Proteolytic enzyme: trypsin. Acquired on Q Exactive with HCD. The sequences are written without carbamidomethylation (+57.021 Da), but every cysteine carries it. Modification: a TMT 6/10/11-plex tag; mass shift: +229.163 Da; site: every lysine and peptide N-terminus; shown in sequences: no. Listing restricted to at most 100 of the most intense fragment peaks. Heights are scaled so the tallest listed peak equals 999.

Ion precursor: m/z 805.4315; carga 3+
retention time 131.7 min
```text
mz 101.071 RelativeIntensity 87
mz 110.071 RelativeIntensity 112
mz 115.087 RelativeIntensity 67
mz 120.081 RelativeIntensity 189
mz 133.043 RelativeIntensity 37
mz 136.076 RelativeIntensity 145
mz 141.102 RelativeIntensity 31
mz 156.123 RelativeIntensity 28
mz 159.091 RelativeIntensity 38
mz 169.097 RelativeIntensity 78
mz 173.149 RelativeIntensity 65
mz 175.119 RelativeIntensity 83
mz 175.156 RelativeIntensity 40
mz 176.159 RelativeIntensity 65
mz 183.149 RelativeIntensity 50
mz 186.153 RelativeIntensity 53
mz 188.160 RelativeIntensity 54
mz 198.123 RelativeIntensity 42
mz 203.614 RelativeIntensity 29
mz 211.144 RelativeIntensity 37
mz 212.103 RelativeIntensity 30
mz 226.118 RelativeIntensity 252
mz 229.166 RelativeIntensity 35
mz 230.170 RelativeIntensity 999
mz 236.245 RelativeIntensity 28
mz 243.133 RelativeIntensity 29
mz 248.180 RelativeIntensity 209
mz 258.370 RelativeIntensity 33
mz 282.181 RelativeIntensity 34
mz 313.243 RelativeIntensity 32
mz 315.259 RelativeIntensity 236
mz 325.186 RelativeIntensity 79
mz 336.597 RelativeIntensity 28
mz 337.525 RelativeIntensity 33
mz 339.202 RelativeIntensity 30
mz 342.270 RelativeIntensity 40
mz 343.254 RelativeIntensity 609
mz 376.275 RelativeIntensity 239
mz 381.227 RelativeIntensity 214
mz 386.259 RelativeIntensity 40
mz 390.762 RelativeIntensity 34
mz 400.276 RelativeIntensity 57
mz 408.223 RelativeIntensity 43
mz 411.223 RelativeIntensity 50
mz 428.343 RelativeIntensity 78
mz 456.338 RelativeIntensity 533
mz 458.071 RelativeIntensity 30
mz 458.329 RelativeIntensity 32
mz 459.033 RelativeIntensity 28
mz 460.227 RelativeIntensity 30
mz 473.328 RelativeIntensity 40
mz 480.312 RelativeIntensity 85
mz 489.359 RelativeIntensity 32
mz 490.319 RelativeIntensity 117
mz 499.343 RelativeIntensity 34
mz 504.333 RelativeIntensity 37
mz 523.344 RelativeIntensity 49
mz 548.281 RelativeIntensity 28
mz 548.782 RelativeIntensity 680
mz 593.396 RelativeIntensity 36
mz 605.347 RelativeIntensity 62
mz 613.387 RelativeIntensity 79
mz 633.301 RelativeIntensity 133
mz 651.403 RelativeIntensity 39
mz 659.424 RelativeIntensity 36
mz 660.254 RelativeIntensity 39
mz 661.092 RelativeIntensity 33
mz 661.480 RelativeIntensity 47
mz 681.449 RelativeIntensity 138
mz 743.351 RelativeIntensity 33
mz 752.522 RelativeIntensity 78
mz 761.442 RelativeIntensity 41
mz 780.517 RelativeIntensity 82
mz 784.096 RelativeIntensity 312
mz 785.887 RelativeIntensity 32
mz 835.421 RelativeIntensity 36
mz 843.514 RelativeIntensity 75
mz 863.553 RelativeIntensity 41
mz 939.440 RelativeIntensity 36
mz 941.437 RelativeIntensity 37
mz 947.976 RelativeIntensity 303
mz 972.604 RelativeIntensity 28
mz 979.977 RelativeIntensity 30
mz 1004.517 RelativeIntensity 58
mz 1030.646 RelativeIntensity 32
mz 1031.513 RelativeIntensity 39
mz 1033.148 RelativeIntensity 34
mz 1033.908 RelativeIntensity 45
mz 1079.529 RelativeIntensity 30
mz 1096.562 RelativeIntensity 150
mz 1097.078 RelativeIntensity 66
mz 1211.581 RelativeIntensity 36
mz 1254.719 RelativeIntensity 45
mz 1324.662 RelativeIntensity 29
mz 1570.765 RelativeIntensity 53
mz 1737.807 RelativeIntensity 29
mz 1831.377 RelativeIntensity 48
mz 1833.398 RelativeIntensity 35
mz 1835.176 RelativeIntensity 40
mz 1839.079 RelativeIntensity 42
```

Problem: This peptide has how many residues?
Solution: Number of residues: 16.

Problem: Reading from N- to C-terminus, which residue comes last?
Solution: Lysine (K)

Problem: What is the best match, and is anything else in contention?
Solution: LLPQVM[+15.9949]YLDGYDRDNK
Probability correct: 0.99

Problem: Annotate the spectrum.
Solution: 376.275 is y1 +K, 490.319 is y2 +N, 605.347 is y3 +D, 761.442 is y4 +R, 381.227 is y4²⁺, 1096.562 is y7 +GYD, 548.782 is y7²⁺, 1211.581 is y8 +D, 1324.662 is y9 +L, 979.977 is y14²⁺, 343.254 is b1 +L, 456.338 is b2 +L, 681.449 is b4 +PQ, 780.517 is b5 +V, 1079.529 is y7-NH3, 1570.765 is y11-CH4SO, 947.976 is y14-CH4SO²⁺, 863.553 is b6-CH4SO, 315.259 is a1, 428.343 is a2, 752.522 is a5, 784.096 is parent-CH4SO³⁺, 325.186 is internal PQV, 339.202 is internal LPQ, 101.071 is imm(Q), 136.076 is imm(Y), 230.170 is cleaved tag

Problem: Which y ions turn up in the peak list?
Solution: y1, y2, y3, y4, y7, y8, y9 and y14.

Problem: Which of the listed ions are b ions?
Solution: b1, b2, b4 and b5.

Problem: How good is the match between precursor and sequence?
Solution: The deviation from the calculated m/z of 805.4312 is +0.4 ppm.